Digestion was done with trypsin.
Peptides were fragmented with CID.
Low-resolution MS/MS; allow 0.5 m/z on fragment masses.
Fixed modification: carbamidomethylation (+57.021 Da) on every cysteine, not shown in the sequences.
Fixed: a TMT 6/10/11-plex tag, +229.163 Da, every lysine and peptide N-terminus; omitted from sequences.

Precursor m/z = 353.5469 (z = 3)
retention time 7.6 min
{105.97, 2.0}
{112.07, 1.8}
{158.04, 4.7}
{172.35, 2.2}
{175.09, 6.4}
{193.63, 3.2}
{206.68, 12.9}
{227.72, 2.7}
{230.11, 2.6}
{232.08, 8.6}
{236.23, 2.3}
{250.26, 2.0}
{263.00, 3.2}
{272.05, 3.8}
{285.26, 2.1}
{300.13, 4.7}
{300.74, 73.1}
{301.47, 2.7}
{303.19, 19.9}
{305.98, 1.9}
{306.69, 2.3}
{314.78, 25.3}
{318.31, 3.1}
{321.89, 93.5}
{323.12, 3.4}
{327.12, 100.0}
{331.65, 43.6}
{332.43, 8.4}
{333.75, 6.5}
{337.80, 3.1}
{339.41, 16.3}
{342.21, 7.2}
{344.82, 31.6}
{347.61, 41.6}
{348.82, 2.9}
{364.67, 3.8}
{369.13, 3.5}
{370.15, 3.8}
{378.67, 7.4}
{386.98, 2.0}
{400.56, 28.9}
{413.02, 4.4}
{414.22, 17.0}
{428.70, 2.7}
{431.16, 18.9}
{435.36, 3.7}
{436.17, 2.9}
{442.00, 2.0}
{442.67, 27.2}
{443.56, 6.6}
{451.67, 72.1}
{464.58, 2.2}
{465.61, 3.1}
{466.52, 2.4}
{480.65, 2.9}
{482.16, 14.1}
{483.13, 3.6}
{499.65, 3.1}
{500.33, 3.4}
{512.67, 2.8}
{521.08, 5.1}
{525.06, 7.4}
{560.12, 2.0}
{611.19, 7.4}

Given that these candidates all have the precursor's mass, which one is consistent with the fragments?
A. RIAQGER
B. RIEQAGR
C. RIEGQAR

RIEQAGR (B). Matches among the b and y ions: 8 for A, 12 for B and 8 for C.

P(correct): 98%
Fragment matches:
ion	m/z
y(1)+	175.09
y(2)+	232.08
y(3)+	303.19
b(3)++	314.78
precursor-H2O+++	347.61
b(5)++ or y(4)-NH3+	414.22
y(4)+	431.16
b(6)++	442.67
b(2)-NH3+	482.16
b(2)-NH3+ 13C	483.13
y(5)+	560.12